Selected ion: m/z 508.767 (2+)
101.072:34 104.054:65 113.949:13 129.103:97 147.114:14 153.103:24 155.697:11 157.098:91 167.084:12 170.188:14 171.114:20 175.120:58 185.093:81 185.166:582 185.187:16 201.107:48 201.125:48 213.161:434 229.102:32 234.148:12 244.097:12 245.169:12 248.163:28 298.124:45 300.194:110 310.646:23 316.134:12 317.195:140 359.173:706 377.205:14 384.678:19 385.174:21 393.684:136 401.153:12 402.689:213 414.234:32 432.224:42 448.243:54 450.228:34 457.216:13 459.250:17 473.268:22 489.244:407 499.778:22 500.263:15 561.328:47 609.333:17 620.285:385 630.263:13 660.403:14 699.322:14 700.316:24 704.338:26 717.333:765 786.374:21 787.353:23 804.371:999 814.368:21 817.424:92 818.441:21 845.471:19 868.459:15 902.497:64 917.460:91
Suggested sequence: VLSPMGDAAR, 99%
Mods: none
Elemental formula: C42H73N13O14S
Theoretical neutral mass: 1015.5121 Da
Source protein: Endonuclease MutS2 (mutS2, A0A4P6HK61)
Residues: 33-42
Order taken from the database: none
Assignments:
101.072 34 unassigned
104.054 65 immonium M
113.949 13 unassigned
129.103 97 unassigned
147.114 14 unassigned
153.103 24 unassigned
155.697 11 unassigned
157.098 91 internal SP-CO
167.084 12 internal SP-H2O
170.188 14 unassigned
171.114 20 unassigned
175.120 58 y1
185.093 81 internal SP
185.166 582 a2
185.187 16 unassigned
201.107 48 internal PM-CO
201.125 48 internal LS
213.161 434 b2
229.102 32 internal PM
234.148 12 unassigned
244.097 12 unassigned
245.169 12 unassigned
248.163 28 unassigned
298.124 45 internal SPM-H2O
300.194 110 b3
310.646 23 y6++
316.134 12 internal SPM
317.195 140 y3
359.173 706 y7++
377.205 14 unassigned
384.678 19 unassigned
385.174 21 unassigned
393.684 136 y8-H2O++
401.153 12 internal PMGD
402.689 213 y8++
414.234 32 unassigned
432.224 42 y4
448.243 54 unassigned
450.228 34 y9-H2O++
457.216 13 unassigned
459.250 17 unassigned
473.268 22 unassigned
489.244 407 y5
499.778 22 unassigned
500.263 15 unassigned
561.328 47 unassigned
609.333 17 unassigned
620.285 385 y6
630.263 13 unassigned
660.403 14 unassigned
699.322 14 y7-H2O
700.316 24 y7-NH3
704.338 26 unassigned
717.333 765 y7
786.374 21 unassigned
787.353 23 unassigned
804.371 999 y8
814.368 21 unassigned
817.424 92 unassigned
818.441 21 unassigned
845.471 19 unassigned
868.459 15 unassigned
902.497 64 unassigned
917.460 91 y9
Likely also present: LGQGVLAETK, charge 2, m/z 508.29; its peaks: y1 147.114, b2 171.114, y2 248.163, y3 377.205, y4 448.243, y5 561.328, y8 845.471, y9 902.497

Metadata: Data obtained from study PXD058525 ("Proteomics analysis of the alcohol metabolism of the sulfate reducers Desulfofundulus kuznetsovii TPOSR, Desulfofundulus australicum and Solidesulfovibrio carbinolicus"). Experimental condition: material: cells; genotype: wild type; treatment: electron donor: ethanol; dose: 20 mM; medium: sulfate basal medium with cobalt and vitamin B12; time: mid-exponential phase. Cleaved with trypsin. MS instrument: Orbitrap Exploris 480 | fragmentation: HCD.